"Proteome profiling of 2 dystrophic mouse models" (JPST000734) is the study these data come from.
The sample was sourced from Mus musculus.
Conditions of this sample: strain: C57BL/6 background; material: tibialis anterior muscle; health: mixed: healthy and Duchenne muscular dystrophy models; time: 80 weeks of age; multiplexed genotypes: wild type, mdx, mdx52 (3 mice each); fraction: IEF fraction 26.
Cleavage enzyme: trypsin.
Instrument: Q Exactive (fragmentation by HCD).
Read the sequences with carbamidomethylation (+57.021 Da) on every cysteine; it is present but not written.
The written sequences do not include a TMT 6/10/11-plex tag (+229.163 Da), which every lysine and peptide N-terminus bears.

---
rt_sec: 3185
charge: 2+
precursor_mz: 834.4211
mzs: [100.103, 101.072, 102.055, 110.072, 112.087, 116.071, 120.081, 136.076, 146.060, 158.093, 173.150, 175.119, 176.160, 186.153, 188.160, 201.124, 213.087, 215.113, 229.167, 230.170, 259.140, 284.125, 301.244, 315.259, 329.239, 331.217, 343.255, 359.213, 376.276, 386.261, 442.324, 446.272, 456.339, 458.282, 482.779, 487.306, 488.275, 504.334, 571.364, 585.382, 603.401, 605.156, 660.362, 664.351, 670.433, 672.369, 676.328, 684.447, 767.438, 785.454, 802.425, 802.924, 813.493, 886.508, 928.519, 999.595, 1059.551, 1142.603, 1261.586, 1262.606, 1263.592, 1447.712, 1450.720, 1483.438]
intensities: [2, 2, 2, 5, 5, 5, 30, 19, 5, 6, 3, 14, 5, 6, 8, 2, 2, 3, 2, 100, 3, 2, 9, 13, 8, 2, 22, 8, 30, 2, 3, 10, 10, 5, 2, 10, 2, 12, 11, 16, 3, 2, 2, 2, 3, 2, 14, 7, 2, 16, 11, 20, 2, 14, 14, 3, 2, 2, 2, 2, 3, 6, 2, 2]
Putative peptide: LIEVEDMM(ox)VMGR (0.65); LIEVEDMMVM(ox)GR (0.20); LIEVEDM(ox)MVMGR (0.10)
Same sequence; the site is what is uncertain.
Matched peaks under the best match: 102.055 [immonium E], 112.087 [immonium R-NH3], 158.093 [y1-NH3], 175.119 [y1], 215.113 [y2-NH3], 230.170 [cleaved tag], 315.259 [a1], 343.255 [b1], 456.339 [b2], 585.382 [b3], 676.328 [y6-CH4SO], 684.447 [b4], 802.425 [p-CH4SO++], 802.924 [p-CH4SO++ isotope], 813.493 [b5], 928.519 [b6], 1059.551 [b7], 1142.603 [b8-CH4SO], 1261.586 [y11-CH4SO]